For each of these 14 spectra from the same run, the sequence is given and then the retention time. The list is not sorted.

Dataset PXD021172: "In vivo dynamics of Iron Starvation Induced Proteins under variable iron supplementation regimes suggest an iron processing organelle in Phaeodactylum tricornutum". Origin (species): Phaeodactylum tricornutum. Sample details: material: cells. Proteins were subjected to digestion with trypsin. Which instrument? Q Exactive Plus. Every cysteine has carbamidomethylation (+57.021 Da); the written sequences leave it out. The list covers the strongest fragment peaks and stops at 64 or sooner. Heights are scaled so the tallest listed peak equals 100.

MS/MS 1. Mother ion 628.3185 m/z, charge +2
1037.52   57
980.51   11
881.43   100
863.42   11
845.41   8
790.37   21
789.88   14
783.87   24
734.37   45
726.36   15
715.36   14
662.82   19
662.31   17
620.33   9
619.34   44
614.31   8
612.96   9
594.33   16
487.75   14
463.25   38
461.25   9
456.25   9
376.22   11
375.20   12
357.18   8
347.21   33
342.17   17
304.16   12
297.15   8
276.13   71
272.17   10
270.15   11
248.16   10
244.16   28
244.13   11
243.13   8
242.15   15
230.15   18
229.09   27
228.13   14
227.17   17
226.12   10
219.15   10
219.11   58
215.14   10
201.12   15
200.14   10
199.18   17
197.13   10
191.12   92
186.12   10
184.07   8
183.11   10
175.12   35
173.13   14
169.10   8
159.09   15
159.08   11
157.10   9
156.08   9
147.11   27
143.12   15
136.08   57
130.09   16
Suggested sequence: AFGVFDGVSGATK (confidence 0.99)
Interpreted peaks:
mz,ion
130.09,y1-NH3+
147.11,y1+
157.10,int GV
191.12,a2+
219.11,b2+
226.12,int GVS-H2O
230.15,y2-H2O+
244.13,int GVS
248.16,y2+
276.13,b3+
304.16,int FGV
347.21,a4+
375.20,b4+
376.22,y4+
463.25,y5+
619.34,y7+
734.37,y8+
863.42,y9-H2O+
881.43,y9+
980.51,y10+
1037.52,y11+
Eluted at 48.7 min

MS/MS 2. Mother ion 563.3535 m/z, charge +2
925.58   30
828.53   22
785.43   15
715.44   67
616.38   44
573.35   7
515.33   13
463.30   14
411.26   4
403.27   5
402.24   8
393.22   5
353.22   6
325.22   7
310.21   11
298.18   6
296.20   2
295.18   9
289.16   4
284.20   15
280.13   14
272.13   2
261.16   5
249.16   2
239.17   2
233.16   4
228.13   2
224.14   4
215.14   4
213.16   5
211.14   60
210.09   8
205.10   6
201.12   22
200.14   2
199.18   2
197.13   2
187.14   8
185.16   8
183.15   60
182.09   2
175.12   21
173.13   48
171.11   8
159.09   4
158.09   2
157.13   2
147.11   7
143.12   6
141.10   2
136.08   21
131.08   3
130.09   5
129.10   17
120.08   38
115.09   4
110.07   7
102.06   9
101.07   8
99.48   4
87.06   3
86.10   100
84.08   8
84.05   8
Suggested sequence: SLPLVTLINR (confidence 0.99)
Interpreted peaks:
mz,ion
86.10,immonium L/I
87.06,immonium N
158.09,y1-NH3+
173.13,a2+
175.12,y1+
183.15,int LP-CO
185.16,int LV-CO
187.14,int TL-CO
197.13,int TL-H2O
200.14,int IN-CO
201.12,b2+
211.14,int LP
213.16,int LV
215.14,int TL
228.13,int IN
272.13,y2-NH3+
289.16,y2+
298.18,b3+
310.21,int PLV
402.24,y3+
411.26,b4+
463.30,y8++
515.33,y4+
616.38,y5+
715.44,y6+
828.53,y7+
925.58,y8+
Eluted at 60.5 min

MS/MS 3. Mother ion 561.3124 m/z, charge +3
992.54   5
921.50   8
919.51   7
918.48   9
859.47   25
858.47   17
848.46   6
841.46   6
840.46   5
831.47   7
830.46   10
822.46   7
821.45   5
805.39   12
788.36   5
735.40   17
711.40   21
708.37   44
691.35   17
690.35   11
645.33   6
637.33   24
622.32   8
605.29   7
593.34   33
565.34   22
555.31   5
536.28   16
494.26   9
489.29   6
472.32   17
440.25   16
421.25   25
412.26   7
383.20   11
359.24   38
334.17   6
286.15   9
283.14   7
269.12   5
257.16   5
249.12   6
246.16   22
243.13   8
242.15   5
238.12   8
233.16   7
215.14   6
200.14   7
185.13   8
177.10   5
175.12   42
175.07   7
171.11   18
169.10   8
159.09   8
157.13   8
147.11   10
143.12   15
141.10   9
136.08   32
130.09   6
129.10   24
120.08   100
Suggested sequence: ERPPLPASVLQAFEK (confidence 0.99)
Interpreted peaks:
mz,ion
120.08,immonium F
129.10,y1-H2O+
130.09,y1-NH3+
147.11,y1+
269.12,b2-NH3+
286.15,b2+
383.20,b3+
412.26,int VLQA
494.26,y4+
555.31,precursor-H2O+++
565.34,a5+
593.34,b5+
605.29,y5-NH3+
622.32,y5+
735.40,y6+
830.46,b8-H2O+
841.46,precursor++
848.46,b8+
921.50,y8+
992.54,y9+
Eluted at 57.6 min

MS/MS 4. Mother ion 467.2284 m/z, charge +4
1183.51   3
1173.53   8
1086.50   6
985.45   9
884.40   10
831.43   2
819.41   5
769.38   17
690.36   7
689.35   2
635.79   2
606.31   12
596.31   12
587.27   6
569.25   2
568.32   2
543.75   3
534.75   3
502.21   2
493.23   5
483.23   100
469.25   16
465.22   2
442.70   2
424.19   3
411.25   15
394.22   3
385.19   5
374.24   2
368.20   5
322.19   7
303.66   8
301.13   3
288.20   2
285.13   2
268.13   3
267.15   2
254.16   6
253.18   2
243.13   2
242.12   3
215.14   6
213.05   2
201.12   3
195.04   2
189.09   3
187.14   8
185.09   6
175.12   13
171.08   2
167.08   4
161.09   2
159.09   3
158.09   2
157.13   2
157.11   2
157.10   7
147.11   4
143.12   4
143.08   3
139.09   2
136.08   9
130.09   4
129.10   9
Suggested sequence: RPNDLPSTTDYHFFR (confidence 0.99)
Interpreted peaks:
mz,ion
136.08,immonium Y
157.10,int PS-CO
157.11,y1-H2O+
158.09,y1-NH3+
161.09,int ST-CO
167.08,int PS-H2O
171.08,int ST-H2O
175.12,y1+
185.09,int PS
189.09,int ST
242.12,b4++
254.16,b2+
285.13,int HF
301.13,int YH
303.66,y4++
322.19,y2+
368.20,b3+
385.19,y5++
442.70,y6++
465.22,b4-H2O+
469.25,y3+
483.23,b4+
493.23,y7++
502.21,int PSTTD
534.75,y8-H2O++
543.75,y8++
568.32,a5+
587.27,y9++
596.31,b5+
606.31,y4+
635.79,y10++
769.38,y5+
884.40,y6+
985.45,y7+
1086.50,y8+
1173.53,y9+
Eluted at 39.8 min

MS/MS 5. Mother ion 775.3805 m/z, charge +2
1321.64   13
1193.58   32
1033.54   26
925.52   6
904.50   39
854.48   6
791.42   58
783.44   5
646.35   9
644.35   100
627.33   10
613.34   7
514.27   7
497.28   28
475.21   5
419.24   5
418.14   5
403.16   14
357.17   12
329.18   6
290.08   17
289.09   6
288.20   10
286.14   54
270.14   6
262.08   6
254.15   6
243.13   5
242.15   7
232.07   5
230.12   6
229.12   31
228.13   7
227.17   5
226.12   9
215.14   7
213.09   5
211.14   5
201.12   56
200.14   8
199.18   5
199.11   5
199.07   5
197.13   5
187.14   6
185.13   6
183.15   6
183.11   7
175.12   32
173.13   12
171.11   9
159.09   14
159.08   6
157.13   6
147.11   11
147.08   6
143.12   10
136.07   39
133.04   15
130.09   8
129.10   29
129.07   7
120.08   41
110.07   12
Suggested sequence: DLGACELFPQMLR (confidence 0.99)
Interpreted peaks:
mz,ion
120.08,immonium F
129.07,int GA
133.04,immonium C(cam)
143.12,int LG-CO
171.11,int LG
175.12,y1+
201.12,a2+
215.14,int EL-CO
226.12,int PQ
229.12,b2+
232.07,int AC
242.15,int LGA
243.13,int EL
262.08,int CE-CO
286.14,b3+
288.20,y2+
289.09,int GAC
290.08,int CE
329.18,a4+
357.17,b4+
403.16,int CEL
418.14,int GACE
419.24,y3+
627.33,y5-NH3+
644.35,y5+
791.42,y6+
904.50,y7+
1033.54,y8+
1193.58,y9+
1321.64,y11+
Eluted at 73.0 min

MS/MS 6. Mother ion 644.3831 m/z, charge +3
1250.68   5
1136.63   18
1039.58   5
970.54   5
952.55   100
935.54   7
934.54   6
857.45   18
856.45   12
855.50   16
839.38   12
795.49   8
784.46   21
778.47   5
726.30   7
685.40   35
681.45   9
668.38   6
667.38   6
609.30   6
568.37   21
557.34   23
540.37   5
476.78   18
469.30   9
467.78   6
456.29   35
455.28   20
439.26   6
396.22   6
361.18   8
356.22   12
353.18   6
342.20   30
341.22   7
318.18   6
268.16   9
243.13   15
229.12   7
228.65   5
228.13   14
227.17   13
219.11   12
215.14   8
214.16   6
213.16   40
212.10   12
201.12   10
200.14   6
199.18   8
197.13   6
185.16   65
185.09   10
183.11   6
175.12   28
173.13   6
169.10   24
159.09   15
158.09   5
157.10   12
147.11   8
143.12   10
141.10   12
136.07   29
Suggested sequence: LVELLLNPSPAVQTPALR (confidence 0.99)
Interpreted peaks:
mz,ion
141.10,int PA-CO
157.10,int PS-CO
158.09,y1-NH3+
169.10,int PA
175.12,y1+
185.09,int PS
185.16,a2+
199.18,int LL-CO
200.14,int LN-CO
201.12,int VE-CO
212.10,int NP
213.16,b2+
215.14,int EL-CO
227.17,int LL
228.13,int LN
228.65,y4++
229.12,int VE
243.13,int EL
268.16,int PAV
341.22,int LLN
342.20,b3+
353.18,int PSPA
356.22,int ELL
396.22,int PAVQ
439.26,y4-NH3+
455.28,b4+
456.29,y4+
467.78,y9-H2O++
469.30,int ELLL
476.78,y9++
540.37,a5+
557.34,y5+
568.37,b5+
667.38,y6-H2O+
668.38,y6-NH3+
681.45,b6+
685.40,y6+
778.47,b7-NH3+
784.46,y7+
795.49,b7+
855.50,y8+
934.54,y9-H2O+
935.54,y9-NH3+
952.55,y9+
1039.58,y10+
1136.63,y11+
1250.68,y12+
Eluted at 67.2 min

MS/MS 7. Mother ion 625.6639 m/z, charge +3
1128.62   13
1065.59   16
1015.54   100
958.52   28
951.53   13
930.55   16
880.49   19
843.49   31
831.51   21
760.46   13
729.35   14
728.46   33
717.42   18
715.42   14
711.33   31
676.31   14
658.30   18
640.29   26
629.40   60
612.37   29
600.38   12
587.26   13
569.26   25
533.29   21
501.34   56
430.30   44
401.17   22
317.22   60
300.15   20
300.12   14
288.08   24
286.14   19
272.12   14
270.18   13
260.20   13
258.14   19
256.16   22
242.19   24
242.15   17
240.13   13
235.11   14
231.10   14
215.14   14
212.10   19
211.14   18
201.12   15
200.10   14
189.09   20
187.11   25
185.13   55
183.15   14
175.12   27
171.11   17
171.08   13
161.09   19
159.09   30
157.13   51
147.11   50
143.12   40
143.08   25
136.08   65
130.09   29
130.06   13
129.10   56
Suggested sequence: STTESVAALGDDVQALGLK (confidence 0.99)
Interpreted peaks:
mz,ion
129.10,y1-H2O+
130.09,y1-NH3+
143.08,int AA
143.12,int VA-CO
147.11,y1+
157.13,int AL-CO
161.09,a2+
171.08,b2-H2O+
171.11,int VA
185.13,int AL
187.11,int SV
189.09,b2+
200.10,int QA
231.10,int TE
240.13,int SVA-H2O
242.15,int VAA
242.19,y2-H2O+
256.16,int AAL
258.14,int SVA
260.20,y2+
272.12,b3-H2O+
286.14,int LGD
288.08,int GDD
317.22,y3+
401.17,b4-H2O+
430.30,y4+
501.34,y5+
587.26,b6-H2O+
612.37,y6-NH3+
629.40,y6+
658.30,b7-H2O+
676.31,b7+
728.46,y7+
729.35,b8-H2O+
843.49,y8+
958.52,y9+
1015.54,y10+
1128.62,y11+
Eluted at 62.2 min

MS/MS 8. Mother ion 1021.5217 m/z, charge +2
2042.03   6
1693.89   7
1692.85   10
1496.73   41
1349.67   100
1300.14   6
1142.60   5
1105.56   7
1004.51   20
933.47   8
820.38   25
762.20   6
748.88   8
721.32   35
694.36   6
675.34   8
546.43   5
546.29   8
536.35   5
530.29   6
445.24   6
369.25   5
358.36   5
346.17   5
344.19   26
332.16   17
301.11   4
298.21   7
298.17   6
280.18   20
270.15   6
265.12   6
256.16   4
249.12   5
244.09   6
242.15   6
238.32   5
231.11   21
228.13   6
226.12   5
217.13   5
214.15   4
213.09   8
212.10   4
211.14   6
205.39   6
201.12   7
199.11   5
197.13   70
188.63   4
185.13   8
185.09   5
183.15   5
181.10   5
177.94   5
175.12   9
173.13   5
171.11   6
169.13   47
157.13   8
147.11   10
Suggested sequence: FTTPVFPFTAIVGQEEMK (confidence 0.99)
Interpreted peaks:
mz,ion
147.11,y1+
157.13,int AI-CO
169.13,int PV-CO
171.11,int TP-CO
181.10,int TP-H2O
185.13,int AI
197.13,int PV
199.11,int TP
231.11,b2-H2O+
249.12,b2+
298.17,int TPV
332.16,b3-H2O+
344.19,int PVF
346.17,int PFT
445.24,int TPVF
530.29,int PFTAI
546.29,b5+
675.34,y12++
721.32,y6+
748.88,y13++
820.38,y7+
933.47,y8+
1004.51,y9+
1105.56,y10+
1349.67,y12+
1496.73,y13+
1692.85,y15+
2042.03,precursor+
Eluted at 78.8 min

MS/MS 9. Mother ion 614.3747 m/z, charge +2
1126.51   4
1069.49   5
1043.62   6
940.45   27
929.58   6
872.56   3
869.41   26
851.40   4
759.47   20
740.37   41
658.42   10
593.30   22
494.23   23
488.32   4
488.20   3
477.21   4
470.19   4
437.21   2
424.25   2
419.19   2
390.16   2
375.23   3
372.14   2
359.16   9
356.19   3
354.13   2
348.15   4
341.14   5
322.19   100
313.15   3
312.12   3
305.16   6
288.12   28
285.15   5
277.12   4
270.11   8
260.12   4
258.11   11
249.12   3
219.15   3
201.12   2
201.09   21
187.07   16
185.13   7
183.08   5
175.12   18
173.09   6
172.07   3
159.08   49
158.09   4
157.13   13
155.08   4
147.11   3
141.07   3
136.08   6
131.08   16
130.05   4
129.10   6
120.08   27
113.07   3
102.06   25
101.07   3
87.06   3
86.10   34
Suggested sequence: ALNGLTGILSIR (confidence 0.99)
Interpreted peaks:
mz,ion
86.10,immonium L/I
87.06,immonium N
157.13,a2+
158.09,y1-NH3+
175.12,y1+
185.13,b2+
356.19,b4+
375.23,y3+
488.32,y4+
658.42,y6+
759.47,y7+
872.56,y8+
929.58,y9+
1043.62,y10+
Eluted at 63.4 min

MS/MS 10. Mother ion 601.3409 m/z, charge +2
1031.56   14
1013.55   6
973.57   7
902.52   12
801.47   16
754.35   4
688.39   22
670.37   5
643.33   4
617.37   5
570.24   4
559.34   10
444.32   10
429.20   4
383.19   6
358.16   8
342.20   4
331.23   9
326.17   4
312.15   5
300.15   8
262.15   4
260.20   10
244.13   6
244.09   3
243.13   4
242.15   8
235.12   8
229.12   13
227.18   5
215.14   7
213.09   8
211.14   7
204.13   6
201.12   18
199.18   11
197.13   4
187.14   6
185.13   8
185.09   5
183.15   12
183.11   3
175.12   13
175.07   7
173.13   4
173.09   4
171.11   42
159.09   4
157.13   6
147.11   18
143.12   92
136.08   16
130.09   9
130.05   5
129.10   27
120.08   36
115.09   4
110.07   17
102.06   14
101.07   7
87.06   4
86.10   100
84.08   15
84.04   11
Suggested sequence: AVETLEDLALK (confidence 0.90)
Interpreted peaks:
mz,ion
84.04,immonium E-H2O
84.08,immonium K-NH3
86.10,immonium L/I
102.06,immonium E
129.10,y1-H2O+
130.09,y1-NH3+
143.12,a2+
147.11,y1+
157.13,int LA-CO
171.11,b2+
185.13,int LA
187.14,int TL-CO
197.13,int TL-H2O
201.12,int VE-CO
215.14,int TL
229.12,int VE
243.13,int LE
260.20,y2+
300.15,b3+
331.23,y3+
358.16,int LED
383.19,b4-H2O+
429.20,int EDLA
444.32,y4+
559.34,y5+
643.33,b6+
670.37,y6-H2O+
688.39,y6+
801.47,y7+
902.52,y8+
1013.55,y9-H2O+
1031.56,y9+
Eluted at 52.6 min

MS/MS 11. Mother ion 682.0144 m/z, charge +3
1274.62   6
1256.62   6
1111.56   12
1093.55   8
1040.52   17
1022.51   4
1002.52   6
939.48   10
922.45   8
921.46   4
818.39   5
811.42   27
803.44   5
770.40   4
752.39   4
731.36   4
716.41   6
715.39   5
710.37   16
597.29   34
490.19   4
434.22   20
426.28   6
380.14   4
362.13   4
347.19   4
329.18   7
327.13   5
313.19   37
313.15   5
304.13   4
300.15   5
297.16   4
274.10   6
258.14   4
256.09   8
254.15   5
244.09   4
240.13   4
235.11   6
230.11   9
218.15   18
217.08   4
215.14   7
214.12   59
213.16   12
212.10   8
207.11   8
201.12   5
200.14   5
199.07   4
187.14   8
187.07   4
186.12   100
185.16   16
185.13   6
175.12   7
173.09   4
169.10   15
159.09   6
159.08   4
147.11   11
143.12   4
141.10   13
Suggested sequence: NVVLADGTYATQTIYSEAK (confidence 0.99)
Interpreted peaks:
mz,ion
147.11,y1+
159.08,int GT
173.09,int AT
185.13,int LA
185.16,int VL-CO
186.12,a2+
187.07,int AD
187.14,int TI-CO
199.07,int SE-H2O
200.14,y2-H2O+
201.12,y2-NH3+
207.11,int YA-CO
212.10,int TQ-H2O
213.16,int VL
214.12,b2+
215.14,int TI
217.08,int SE
218.15,y2+
230.11,int TQ
235.11,int YA
244.09,int ADG
256.09,int DGT-H2O
274.10,int DGT
300.15,int LAD
313.19,b3+
329.18,y3-H2O+
347.19,y3+
362.13,int YSE-H2O
380.14,int YSE
434.22,y4+
597.29,y5+
710.37,y6+
752.39,b8-H2O+
770.40,b8+
811.42,y7+
921.46,y8-H2O+
922.45,y8-NH3+
939.48,y8+
1022.51,y9-H2O+
1040.52,y9+
1093.55,y10-H2O+
1111.56,y10+
1256.62,y11-H2O+
1274.62,y11+
Eluted at 53.7 min

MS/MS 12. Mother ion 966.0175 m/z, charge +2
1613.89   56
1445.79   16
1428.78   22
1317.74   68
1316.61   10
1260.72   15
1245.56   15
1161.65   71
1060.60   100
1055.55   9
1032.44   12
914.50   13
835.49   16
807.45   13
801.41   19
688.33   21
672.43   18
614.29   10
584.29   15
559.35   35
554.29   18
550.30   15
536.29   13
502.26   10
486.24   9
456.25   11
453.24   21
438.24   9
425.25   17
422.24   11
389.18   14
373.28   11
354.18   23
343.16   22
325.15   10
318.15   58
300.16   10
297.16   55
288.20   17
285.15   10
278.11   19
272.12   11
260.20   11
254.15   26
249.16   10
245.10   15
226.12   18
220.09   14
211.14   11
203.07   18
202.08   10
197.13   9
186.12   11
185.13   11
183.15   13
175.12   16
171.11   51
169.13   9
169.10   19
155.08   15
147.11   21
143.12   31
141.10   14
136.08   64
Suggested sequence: GLM[Oxidation]PAQGVTPQYLGELIK (confidence 0.99)
Interpreted peaks:
mz,ion
136.08,immonium Y
141.10,int PA-CO
143.12,a2+
147.11,y1+
169.10,int PA
171.11,b2+
226.12,int PQ
245.10,int M[Oxidation]P
254.15,b3-CH4SO+
260.20,y2+
285.15,int QGV
297.16,int PAQ
318.15,b3+
354.18,int PAQG
373.28,y3+
389.18,int PQY
453.24,int PAQGV
486.24,b5+
550.30,b6-CH4SO+
554.29,int PAQGVT
559.35,y5+
614.29,b6+
672.43,y6+
688.33,int PQYLGE
807.45,y15++
835.49,y7+
1060.60,y9+
1161.65,y10+
1260.72,y11+
1317.74,y12+
1428.78,y13-NH3+
1445.79,y13+
1613.89,y15+
Eluted at 64.1 min

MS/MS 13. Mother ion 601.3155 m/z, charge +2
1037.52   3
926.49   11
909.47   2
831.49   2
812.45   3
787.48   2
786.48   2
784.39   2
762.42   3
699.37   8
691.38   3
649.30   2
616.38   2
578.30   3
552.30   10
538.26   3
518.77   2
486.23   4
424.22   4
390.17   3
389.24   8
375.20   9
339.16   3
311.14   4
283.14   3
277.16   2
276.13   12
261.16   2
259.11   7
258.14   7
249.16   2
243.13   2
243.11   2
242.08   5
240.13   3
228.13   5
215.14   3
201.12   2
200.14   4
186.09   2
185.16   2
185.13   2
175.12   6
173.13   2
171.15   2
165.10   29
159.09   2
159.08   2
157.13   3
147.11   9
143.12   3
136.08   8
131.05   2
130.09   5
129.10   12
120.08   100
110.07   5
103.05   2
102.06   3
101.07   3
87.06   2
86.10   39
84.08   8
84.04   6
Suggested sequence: FQNLFYLEK (confidence 0.99)
Interpreted peaks:
mz,ion
84.04,immonium E-H2O
84.08,immonium K-NH3
86.10,immonium L/I
87.06,immonium N
101.07,immonium Q
102.06,immonium E
120.08,immonium F
129.10,y1-H2O+
130.09,y1-NH3+
136.08,immonium Y
147.11,y1+
200.14,int NL-CO
215.14,int LE-CO
228.13,int NL
243.11,int QN
243.13,int LE
258.14,y2-H2O+
259.11,b2-NH3+
261.16,int LF
276.13,b2+
283.14,int FY-CO
311.14,int FY
375.20,int NLF
389.24,y3+
390.17,b3+
424.22,int LFY
486.23,b4-NH3+
518.77,y8-H2O++
538.26,int NLFY
552.30,y4+
699.37,y5+
812.45,y6+
Eluted at 55.5 min

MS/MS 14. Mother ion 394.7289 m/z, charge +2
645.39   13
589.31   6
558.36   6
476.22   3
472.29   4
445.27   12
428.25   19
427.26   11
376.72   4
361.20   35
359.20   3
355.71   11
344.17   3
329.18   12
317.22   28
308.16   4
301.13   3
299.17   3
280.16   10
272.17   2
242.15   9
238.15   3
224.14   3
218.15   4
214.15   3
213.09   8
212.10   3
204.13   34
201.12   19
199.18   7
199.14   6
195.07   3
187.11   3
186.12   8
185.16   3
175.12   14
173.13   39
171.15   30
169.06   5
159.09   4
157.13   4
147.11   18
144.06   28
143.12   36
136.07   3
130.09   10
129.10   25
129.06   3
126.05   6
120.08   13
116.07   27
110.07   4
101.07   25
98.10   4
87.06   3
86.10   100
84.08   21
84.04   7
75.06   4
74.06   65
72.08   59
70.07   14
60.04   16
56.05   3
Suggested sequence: [Acetyl]-TSLQLGK (confidence 0.99)
Interpreted peaks:
mz,ion
60.04,immonium S
74.06,immonium T
84.04,immonium Q-NH3
84.08,immonium K-NH3
86.10,immonium L/I
101.07,immonium Q
116.07,a1+
129.10,y1-H2O+
130.09,y1-NH3+
144.06,b1+
147.11,y1+
186.12,y2-H2O+
187.11,y2-NH3+
204.13,y2+
213.09,b2-H2O+
299.17,int QLG
317.22,y3+
329.18,int SLQ
427.26,y4-H2O+
428.25,y4-NH3+
445.27,y4+
558.36,y5+
645.39,y6+
Eluted at 40.1 min